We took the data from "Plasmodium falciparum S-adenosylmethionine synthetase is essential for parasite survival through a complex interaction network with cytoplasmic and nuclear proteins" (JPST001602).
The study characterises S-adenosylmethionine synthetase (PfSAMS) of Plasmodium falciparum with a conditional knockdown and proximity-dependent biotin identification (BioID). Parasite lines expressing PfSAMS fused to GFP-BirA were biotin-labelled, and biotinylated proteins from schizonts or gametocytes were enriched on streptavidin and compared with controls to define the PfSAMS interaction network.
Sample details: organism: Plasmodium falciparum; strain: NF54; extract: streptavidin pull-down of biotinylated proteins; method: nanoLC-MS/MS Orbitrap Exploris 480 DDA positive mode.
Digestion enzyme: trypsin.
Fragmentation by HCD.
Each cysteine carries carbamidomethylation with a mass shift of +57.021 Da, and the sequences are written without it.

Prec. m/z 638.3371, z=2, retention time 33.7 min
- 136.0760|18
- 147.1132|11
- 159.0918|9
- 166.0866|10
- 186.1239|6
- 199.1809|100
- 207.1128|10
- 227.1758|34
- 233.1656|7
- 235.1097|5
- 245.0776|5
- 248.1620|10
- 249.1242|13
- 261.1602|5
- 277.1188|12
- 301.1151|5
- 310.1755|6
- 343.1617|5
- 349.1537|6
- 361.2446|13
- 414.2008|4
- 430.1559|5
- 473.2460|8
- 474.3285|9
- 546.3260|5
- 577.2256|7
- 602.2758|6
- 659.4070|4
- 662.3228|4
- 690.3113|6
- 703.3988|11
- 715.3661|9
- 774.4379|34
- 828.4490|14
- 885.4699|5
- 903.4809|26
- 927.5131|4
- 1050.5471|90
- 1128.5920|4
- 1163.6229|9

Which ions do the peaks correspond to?
- 147.11: y1
- 310.18: y2
- 473.25: y3
- 602.28: y4
- 715.37: y5
- 828.45: y6
- 927.51: y7
- 1128.59: y9
- 235.11: b2
- 349.15: b3
- 207.11: a2
- 136.08: Y immonium

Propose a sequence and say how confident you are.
{"FSNVLLEYYK": "99%"}

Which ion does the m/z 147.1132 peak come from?
m/z: 147.1132 | Ion: y1 | Description: the last residue (K), charge 1+